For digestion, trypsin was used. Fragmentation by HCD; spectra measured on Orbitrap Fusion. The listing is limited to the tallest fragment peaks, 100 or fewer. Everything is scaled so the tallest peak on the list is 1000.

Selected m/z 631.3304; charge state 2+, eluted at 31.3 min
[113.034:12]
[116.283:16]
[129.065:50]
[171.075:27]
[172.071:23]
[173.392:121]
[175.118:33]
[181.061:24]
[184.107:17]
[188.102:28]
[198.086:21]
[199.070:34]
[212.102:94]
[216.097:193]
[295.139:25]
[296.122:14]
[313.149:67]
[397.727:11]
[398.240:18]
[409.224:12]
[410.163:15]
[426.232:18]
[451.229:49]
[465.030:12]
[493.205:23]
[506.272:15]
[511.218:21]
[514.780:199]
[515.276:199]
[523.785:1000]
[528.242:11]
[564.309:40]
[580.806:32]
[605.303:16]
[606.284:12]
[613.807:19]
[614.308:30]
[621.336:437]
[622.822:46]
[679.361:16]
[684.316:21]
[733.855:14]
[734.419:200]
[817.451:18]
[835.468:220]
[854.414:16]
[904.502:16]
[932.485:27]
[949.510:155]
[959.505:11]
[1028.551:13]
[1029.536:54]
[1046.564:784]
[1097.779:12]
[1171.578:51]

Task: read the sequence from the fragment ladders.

The precursor, m/z 631.3304 with charge state 2+, has neutral mass 1260.646 Da.

From the C-terminus, the y series, with water plus one proton (19.018) as its origin:
y1 175.118: +156.100 = R
y3 451.229: +276.111 = perhaps E + F (order unknown)
y4 564.309: +113.080 = L/I
y5 621.336: +57.027 = G
y6 734.419: +113.083 = L/I
y7 835.468: +101.049 = T
y8 949.510: +114.042 = N
y9 1046.564: +97.054 = P
Step from the last y ion to MH+: 215.09 = perhaps N + T, or Q + S (order unknown)

b series (read from the N-terminus; start 1.007, a proton):
b2 216.097: +215.090 = perhaps N + T, or Q + S (order unknown)
b3 313.149: +97.052 = P
b5 528.242: +215.093 = perhaps N + T, or Q + S (order unknown)

Together the steps give [215.090]PNTLGL[276.111]R, with each open stretch written as its mass. Leu and Ile weigh the same, so both are written L.

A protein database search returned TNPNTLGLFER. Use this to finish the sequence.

215.090 Da is TN, whose residues add up to 215.091.
276.111 Da is FE, whose residues add up to 276.111.
Peptide mass: 1260.646 Da (calculated).

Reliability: 99%
Peak annotations: {"175.12": "y1", "184.11": "int NP-CO", "188.10": "a2", "198.09": "b2-H2O", "199.07": "b2-NH3", "212.10": "int NP", "216.10": "b2", "295.14": "b3-H2O", "296.12": "b3-NH3", "313.15": "b3", "410.16": "b4-NH3", "426.23": "int PNTL", "451.23": "y3", "511.22": "b5-NH3", "514.78": "y9-H2O++", "515.28": "y9-NH3++", "523.79": "y9++", "528.24": "b5", "564.31": "y4", "580.81": "y10++", "621.34": "y5", "622.82": "prec-NH3++", "734.42": "y6", "817.45": "y7-H2O", "835.47": "y7", "932.49": "y8-NH3", "949.51": "y8", "1028.55": "y9-H2O", "1029.54": "y9-NH3", "1046.56": "y9"}